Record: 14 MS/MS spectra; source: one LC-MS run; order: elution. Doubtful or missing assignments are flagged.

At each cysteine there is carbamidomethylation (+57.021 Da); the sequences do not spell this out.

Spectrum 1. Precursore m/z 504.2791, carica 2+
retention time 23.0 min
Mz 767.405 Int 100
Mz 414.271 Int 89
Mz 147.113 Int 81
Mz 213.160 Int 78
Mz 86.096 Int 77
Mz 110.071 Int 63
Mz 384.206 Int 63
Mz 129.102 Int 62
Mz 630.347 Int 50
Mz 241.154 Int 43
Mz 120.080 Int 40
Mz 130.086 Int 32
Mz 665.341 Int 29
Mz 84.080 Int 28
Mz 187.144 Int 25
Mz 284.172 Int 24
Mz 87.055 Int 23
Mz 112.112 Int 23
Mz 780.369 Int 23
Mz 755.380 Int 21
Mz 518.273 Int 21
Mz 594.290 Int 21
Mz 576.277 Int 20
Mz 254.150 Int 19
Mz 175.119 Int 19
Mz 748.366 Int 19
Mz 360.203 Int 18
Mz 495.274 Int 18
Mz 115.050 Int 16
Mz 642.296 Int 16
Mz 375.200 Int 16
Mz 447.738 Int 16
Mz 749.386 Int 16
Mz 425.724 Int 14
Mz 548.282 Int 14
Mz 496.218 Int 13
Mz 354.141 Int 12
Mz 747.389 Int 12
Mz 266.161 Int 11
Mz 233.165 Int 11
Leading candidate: [+26.0157]-ITHSEPGIK
How sure: low
Annotated peaks:
mz,ion
84.080,immonium K-NH3
86.096,immonium L/I
110.071,immonium H
112.112,a1+
129.102,y1-H2O+
130.086,y1-NH3+
147.113,y1+
213.160,a2+
241.154,b2+
354.141,internal-HSE
360.203,b3-H2O+
375.200,y7-H2O++
384.206,y7++
414.271,y4+
425.724,y8-H2O++
495.274,p-H2O++
576.277,b5-H2O+
594.290,b5+
630.347,y6+
748.366,b7+
767.405,y7+

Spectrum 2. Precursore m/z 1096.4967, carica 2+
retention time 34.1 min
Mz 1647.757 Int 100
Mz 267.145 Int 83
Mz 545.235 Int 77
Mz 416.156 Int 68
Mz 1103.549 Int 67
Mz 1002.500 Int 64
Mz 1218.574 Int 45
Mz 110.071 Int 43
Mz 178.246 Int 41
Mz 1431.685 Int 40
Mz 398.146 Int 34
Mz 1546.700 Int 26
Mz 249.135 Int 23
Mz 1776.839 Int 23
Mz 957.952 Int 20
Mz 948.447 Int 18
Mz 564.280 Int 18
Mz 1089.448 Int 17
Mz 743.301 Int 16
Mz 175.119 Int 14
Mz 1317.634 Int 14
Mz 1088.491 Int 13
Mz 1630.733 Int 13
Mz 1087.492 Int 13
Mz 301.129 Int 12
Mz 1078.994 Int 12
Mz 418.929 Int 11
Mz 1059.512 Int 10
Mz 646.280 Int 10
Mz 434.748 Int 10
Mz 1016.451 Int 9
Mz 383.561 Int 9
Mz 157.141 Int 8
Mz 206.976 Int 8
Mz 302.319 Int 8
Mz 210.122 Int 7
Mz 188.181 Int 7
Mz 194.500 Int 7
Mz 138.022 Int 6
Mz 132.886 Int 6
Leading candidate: not identified

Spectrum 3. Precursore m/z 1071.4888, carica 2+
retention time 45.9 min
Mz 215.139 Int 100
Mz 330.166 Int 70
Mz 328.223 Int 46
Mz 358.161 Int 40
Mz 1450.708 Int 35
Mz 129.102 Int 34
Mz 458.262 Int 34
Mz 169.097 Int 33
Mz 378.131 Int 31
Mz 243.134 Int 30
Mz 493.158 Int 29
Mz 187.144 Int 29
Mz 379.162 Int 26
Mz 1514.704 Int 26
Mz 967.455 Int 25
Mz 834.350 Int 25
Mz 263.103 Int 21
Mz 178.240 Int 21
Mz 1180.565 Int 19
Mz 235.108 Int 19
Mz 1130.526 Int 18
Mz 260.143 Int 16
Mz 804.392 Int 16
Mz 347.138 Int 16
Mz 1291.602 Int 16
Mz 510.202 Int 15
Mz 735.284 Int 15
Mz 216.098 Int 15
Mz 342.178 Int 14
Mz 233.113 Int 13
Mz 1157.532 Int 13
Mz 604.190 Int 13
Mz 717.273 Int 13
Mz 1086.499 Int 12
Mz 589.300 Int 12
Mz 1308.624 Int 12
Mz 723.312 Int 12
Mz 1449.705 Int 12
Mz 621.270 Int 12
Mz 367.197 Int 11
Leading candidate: LEDFDDVQNVYTNMKPAE[+14.0157]
How sure: fairly high
Annotated peaks:
mz,ion
169.097,internal-PA
215.139,a2+
216.098,internal-TN
233.113,y2+
235.108,internal-DF-CO
243.134,b2+
260.143,internal-MK
263.103,internal-DF
330.166,y3+
342.178,internal-VQN
347.138,internal-TNM
358.161,b3+
378.131,internal-DFD
379.162,internal-YTN
458.262,y4+
493.158,internal-DFDD
510.202,internal-YTNM
589.300,y5+
717.273,b6-H2O+
735.284,b6+
804.392,y7+
834.350,b7+
967.455,y8+
1180.565,y10+
1291.602,y11-NH3+
1308.624,y11+

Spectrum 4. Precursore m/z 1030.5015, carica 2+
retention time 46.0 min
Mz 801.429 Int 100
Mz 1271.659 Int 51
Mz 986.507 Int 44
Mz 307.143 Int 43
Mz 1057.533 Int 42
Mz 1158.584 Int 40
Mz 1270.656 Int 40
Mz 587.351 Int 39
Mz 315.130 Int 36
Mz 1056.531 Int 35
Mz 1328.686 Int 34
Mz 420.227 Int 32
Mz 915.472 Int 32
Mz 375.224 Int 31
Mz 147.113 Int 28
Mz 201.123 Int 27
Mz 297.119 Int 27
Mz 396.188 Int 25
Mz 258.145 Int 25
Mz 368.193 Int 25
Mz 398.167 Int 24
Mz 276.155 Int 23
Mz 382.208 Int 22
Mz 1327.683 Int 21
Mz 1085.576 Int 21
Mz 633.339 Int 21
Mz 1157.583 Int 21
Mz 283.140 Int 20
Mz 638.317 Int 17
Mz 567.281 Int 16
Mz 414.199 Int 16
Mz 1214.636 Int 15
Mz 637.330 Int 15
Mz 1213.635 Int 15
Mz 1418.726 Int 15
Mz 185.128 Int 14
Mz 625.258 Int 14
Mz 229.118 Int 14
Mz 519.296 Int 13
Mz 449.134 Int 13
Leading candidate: AIMDSDVGITP[+15.9949]ENNGELIR
How sure: very low
Annotated peaks:
mz,ion
185.128,b2+
587.351,y5+
1057.533,y9+
1158.584,y10+
1271.659,y11+
1328.686,y12+

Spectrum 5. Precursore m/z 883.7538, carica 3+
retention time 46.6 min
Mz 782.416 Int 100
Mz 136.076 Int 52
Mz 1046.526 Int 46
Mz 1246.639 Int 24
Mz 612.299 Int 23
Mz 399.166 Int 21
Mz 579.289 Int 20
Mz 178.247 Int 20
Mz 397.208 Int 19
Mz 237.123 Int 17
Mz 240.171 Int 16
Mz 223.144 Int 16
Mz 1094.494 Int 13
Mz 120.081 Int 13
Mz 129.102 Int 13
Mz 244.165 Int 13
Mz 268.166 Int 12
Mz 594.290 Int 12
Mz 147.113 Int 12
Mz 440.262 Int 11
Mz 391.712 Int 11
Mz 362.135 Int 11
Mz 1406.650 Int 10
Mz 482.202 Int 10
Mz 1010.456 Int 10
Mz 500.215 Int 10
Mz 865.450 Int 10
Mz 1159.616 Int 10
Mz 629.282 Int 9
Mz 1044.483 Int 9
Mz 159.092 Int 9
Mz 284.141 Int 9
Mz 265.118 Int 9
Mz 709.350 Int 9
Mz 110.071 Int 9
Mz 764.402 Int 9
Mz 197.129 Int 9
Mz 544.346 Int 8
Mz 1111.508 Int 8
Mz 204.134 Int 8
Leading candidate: [+26.0157]-QLETNPWDTYESIYTPGSTHVGK
How sure: fairly high
Annotated peaks:
mz,ion
110.071,immonium H
129.102,y1-H2O+
136.076,immonium Y
147.113,y1+
159.092,immonium W
204.134,y2+
237.123,internal-TY-CO
240.171,a2+
265.118,internal-TY
268.166,b2+
284.141,internal-PW
391.712,y8++
397.208,b3+
399.166,internal-PWD
440.262,y4+
500.215,internal-PWDT
579.289,internal-PGSTHV
594.290,b5-H2O+
612.299,b5+
709.350,b6+
764.402,y8-H2O+
782.416,y8+
865.450,y9-H2O+
1010.456,b8+
1046.526,y10+
1111.508,b9+
1159.616,y11+
1246.639,y12+

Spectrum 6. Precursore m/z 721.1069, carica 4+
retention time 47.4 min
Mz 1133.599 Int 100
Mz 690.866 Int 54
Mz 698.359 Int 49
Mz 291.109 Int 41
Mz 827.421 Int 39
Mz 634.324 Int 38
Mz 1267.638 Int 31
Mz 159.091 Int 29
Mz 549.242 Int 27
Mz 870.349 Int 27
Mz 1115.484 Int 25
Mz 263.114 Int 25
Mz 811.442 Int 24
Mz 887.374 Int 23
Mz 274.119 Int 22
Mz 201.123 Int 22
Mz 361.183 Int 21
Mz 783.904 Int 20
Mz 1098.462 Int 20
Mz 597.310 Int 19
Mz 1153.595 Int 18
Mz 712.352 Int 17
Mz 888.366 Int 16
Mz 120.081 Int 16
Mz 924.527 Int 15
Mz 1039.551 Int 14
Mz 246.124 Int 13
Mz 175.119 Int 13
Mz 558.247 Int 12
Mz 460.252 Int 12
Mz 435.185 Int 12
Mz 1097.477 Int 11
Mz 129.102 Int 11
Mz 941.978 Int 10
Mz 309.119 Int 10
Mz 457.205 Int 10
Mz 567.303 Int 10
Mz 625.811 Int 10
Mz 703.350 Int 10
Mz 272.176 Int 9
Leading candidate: QVKDEN[+0.9840]GDIDISWINNDLITHVADR
How sure: high
Annotated peaks:
mz,ion
159.091,immonium W
175.119,y1+
201.123,internal-IS
246.124,internal-SW-CO
274.119,internal-SW
361.183,y3+
435.185,b8-H2O++
457.205,internal-INND
460.252,y4+
549.242,b10-H2O++
558.247,b10++
597.310,y5+
625.811,y11-NH3++
634.324,y11++
690.866,y12++
698.359,y6+
783.904,y13++
811.442,y7+
827.421,y14++
870.349,b8-NH3+
887.374,b8+
924.527,y8+
1039.551,y9+
1097.477,b10-H2O+
1098.462,b10-NH3+
1115.484,b10+
1153.595,y10+
1267.638,y11+

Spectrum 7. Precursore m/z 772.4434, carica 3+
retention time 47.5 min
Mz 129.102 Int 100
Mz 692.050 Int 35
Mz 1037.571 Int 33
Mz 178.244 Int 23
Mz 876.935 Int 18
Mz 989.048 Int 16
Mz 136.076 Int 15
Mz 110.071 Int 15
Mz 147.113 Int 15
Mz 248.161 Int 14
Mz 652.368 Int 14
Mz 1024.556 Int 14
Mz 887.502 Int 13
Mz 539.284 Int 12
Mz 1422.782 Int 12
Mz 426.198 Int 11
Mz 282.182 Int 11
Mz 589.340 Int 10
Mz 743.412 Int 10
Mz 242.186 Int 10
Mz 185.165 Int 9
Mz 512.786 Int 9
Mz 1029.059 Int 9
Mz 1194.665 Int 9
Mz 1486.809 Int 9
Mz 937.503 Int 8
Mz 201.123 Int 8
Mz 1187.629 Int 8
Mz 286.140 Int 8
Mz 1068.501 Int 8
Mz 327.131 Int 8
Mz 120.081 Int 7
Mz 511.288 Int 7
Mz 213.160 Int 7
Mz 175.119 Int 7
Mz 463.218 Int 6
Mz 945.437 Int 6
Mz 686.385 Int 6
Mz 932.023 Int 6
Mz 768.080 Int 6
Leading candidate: LKPNN[+0.9840]VLIVEGIHALNPMLTK
How sure: medium
Alternatives: LKPN[+0.9840]NVLIVEGIHALNPMLTK (very low)
The fragments leave the site open.
Annotated peaks (top candidate):
mz,ion
110.071,immonium H
129.102,y1-H2O+
147.113,y1+
242.186,b2+
248.161,y2+
286.140,internal-VEG
327.131,internal-PNN[+0.9840]
426.198,internal-PNN[+0.9840]V
512.786,y9++
539.284,internal-PNN[+0.9840]VL
589.340,y5+
652.368,internal-PNN[+0.9840]VLI
692.050,y19+++
887.502,y8+
932.023,y17++
989.048,y18++
1024.556,y9+
1029.059,y19-NH3++
1037.571,y19++
1194.665,y11+
1422.782,y13+

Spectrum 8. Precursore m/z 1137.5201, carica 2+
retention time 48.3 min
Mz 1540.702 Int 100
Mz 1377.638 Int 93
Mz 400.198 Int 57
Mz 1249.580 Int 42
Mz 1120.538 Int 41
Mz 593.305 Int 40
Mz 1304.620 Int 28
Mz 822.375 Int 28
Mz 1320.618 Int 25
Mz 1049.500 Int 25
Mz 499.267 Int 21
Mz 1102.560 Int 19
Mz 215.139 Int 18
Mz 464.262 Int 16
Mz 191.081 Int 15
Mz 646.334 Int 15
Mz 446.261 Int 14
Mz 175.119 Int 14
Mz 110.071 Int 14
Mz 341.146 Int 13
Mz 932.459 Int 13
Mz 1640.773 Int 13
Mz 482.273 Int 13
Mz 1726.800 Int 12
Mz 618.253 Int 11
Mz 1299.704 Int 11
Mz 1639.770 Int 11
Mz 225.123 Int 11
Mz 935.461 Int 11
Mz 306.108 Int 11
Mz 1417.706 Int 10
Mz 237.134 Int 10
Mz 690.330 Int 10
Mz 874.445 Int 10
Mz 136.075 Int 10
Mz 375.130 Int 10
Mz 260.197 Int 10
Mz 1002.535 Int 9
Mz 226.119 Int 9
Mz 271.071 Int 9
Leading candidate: ELW[+3.9949]DSVYGAEANINDEAAFR
How sure: fairly high
Annotated peaks:
mz,ion
136.075,immonium Y
175.119,y1+
215.139,a2+
225.123,b2-H2O+
306.108,internal-W[+3.9949]D
464.262,y4+
593.305,y5+
822.375,y7+
935.461,y8+
1049.500,y9+
1120.538,y10+
1249.580,y11+
1320.618,y12+
1377.638,y13+
1540.702,y14+
1639.770,y15+
1640.773,y15+ M+1
1726.800,y16+

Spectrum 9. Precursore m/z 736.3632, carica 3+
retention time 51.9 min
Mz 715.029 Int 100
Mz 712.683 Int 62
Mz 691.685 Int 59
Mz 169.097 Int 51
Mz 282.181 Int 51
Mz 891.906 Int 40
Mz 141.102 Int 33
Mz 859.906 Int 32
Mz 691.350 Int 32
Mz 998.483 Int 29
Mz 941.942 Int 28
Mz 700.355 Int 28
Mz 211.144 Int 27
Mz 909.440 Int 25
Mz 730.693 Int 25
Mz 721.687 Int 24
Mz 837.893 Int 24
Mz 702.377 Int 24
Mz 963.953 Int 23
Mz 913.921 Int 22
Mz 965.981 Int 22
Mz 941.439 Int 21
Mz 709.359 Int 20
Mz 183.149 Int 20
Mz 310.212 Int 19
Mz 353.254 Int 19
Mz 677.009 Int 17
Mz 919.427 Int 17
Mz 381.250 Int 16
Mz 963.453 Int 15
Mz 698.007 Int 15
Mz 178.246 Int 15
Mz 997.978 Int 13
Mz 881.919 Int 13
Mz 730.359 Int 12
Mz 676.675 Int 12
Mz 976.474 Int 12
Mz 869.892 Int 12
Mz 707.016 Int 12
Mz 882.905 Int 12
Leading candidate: no reliable match

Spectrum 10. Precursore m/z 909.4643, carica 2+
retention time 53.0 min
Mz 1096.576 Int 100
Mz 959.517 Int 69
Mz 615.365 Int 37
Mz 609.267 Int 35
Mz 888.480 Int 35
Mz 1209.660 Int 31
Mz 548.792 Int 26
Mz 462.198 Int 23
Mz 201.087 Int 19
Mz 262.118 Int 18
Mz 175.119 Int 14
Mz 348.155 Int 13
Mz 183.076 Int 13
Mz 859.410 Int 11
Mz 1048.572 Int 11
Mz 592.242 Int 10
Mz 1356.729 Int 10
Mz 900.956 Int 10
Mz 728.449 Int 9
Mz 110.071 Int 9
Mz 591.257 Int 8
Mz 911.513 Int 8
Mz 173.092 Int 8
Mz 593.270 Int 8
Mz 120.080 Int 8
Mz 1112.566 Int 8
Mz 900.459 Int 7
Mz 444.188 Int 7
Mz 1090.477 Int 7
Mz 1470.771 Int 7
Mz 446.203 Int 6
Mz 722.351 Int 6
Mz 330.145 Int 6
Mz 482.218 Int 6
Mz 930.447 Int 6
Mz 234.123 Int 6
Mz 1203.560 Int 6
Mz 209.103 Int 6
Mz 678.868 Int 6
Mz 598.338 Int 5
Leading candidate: [+42.0106]-SAFNFIHACIPVMLR
How sure: medium
Annotated peaks:
mz,ion
110.071,immonium H
120.080,immonium F
173.092,a2+
175.119,y1+
183.076,b2-H2O+
201.087,b2+
209.103,internal-HA
234.123,internal-FN-CO
262.118,internal-FN
330.145,b3-H2O+
348.155,b3+
444.188,b4-H2O+
462.198,b4+
482.218,internal-IHAC
548.792,y9++
591.257,b5-H2O+
592.242,b5-NH3+
598.338,y5-NH3+
609.267,b5+
615.365,y5+
678.868,y11++
722.351,b6+
728.449,y6+
859.410,b7+
888.480,y7+
900.459,p-H2O++
900.956,p-NH3++
930.447,b8+
959.517,y8+
1090.477,b9+
1096.576,y9+
1203.560,b10+
1209.660,y10+
1356.729,y11+
1470.771,y12+

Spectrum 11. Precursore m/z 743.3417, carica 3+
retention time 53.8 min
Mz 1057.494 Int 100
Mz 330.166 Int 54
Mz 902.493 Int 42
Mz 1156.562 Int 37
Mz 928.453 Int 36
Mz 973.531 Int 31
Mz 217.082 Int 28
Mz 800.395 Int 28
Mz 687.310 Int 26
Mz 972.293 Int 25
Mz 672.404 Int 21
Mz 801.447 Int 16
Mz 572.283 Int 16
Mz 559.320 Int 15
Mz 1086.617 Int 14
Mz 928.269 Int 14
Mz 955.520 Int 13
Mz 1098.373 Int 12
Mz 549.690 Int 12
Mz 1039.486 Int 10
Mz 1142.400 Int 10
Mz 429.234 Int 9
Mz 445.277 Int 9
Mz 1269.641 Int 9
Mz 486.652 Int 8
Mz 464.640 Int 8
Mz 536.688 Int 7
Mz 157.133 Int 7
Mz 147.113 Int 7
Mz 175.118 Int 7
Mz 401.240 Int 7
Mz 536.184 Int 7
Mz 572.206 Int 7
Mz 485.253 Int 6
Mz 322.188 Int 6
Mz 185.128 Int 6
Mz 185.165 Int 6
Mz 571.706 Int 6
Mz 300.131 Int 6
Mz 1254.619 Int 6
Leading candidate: M[+15.9949]NETLQEGVALATEINNALK with an iron(III) ion in place of three protons (+52.911 Da) (unlocalised)
How sure: low
Annotated peaks:
mz,ion
147.113,y1+
300.131,internal-NNA
445.277,y4+
559.320,y5+
672.404,y6+
801.447,y7+
902.493,y8+
955.520,y9-H2O+
972.293,b8+
973.531,y9+
1086.617,y10+
1142.400,b10+

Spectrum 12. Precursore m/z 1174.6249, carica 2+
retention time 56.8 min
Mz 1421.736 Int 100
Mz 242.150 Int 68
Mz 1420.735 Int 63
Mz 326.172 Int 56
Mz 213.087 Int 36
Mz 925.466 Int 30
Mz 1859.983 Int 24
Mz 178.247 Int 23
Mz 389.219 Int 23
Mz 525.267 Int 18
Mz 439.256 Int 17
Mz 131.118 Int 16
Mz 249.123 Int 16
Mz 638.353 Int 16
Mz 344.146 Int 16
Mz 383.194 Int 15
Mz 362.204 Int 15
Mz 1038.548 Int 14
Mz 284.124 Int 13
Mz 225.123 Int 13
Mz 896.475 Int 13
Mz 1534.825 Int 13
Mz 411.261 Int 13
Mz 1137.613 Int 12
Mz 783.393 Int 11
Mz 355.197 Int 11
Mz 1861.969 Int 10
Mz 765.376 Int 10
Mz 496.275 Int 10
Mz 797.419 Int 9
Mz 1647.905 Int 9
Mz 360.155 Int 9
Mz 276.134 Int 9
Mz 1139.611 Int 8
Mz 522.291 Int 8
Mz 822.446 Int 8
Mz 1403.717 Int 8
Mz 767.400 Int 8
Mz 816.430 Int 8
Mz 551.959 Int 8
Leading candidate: IQFTPDLLPADVIGTQ[+0.9840]IYSQK
How sure: high
Annotated peaks:
mz,ion
225.123,b2-NH3+
242.150,b2+
284.124,internal-PAD
326.172,internal-PDL
362.204,y3+
383.194,internal-PADV
389.219,b3+
439.256,internal-PDLL
496.275,internal-PADVI
525.267,y4+
638.353,y5+
767.400,y6+
797.419,b7-H2O+
925.466,y8+
1038.548,y9+
1137.613,y10+
1403.717,y13-NH3+
1420.735,y13+
1421.736,y13+ M+1

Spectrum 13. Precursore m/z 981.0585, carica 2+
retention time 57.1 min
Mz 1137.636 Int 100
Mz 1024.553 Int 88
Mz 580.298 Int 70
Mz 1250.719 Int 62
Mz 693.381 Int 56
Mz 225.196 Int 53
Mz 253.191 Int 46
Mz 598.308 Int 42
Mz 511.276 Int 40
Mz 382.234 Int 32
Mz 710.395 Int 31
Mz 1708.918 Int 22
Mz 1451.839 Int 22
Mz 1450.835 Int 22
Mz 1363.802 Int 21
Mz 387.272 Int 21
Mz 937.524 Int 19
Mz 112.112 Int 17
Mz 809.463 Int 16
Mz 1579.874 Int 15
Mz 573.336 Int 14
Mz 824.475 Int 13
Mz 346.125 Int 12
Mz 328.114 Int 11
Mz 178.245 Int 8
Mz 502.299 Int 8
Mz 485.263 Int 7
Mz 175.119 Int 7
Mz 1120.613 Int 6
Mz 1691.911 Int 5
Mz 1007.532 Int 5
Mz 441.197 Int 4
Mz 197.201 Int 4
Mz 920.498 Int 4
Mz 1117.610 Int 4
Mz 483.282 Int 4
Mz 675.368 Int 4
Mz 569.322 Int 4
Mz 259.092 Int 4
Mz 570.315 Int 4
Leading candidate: [+26.0157]-ILEESLIISQVHADLVR
How sure: fairly high
Annotated peaks:
mz,ion
112.112,a1+
175.119,y1+
225.196,a2+
253.191,b2+
259.092,internal-EE
328.114,internal-EES-H2O
346.125,internal-EES
382.234,b3+
387.272,y3+
483.282,a4+
502.299,y4+
511.276,b4+
569.322,y10++
570.315,a5+
573.336,y5+
580.298,b5-H2O+
598.308,b5+
693.381,b6-H2O+
710.395,y6+
809.463,y7+
824.475,b7+
920.498,y8-NH3+
937.524,y8+
1007.532,y9-NH3+
1024.553,y9+
1120.613,y10-NH3+
1137.636,y10+
1250.719,y11+
1363.802,y12+
1450.835,y13+
1451.839,y13+ M+1
1579.874,y14+
1691.911,y15-NH3+
1708.918,y15+

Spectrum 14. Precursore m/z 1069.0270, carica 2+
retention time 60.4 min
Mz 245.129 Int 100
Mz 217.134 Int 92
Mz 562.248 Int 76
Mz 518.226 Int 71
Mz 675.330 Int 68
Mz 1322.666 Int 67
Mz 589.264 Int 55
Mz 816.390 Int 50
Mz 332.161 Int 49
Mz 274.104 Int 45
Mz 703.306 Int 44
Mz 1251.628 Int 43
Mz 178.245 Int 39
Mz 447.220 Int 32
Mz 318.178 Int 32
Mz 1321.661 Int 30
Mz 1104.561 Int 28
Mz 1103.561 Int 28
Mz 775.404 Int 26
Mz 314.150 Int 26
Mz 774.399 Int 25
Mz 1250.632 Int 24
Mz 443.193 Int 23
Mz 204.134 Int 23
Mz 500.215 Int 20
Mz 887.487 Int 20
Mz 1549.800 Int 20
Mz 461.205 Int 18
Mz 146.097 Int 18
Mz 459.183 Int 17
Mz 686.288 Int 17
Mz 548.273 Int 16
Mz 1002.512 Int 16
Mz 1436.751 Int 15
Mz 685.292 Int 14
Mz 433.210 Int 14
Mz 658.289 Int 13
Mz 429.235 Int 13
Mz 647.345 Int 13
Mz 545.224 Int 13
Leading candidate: [+26.0157]-FASEGANIAFTDLVIDENGK
How sure: fairly high
Annotated peaks:
mz,ion
146.097,a1+
204.134,y2+
217.134,a2+
245.129,b2+
274.104,internal-SEG
314.150,b3-H2O+
318.178,y3+
332.161,b3+
429.235,internal-TDLV
433.210,a4+
443.193,b4-H2O+
447.220,y4+
461.205,b4+
500.215,b5-H2O+
518.226,b5+
545.224,y5-NH3+
562.248,y5+
589.264,b6+
675.330,y6+
685.292,b7-H2O+
703.306,b7+
774.399,y7+
816.390,b8+
887.487,y8+
1002.512,y9+
1103.561,y10+
1104.561,y10+ M+1
1250.632,y11+
1321.661,y12+

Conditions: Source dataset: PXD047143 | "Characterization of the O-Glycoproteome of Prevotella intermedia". The sample originates from Prevotella intermedia ATCC 25611 = DSM 20706. The sample: strain: ATCC 25611. Proteins were digested with trypsin. Fragmentation: HCD; instrument: Orbitrap Fusion Lumos.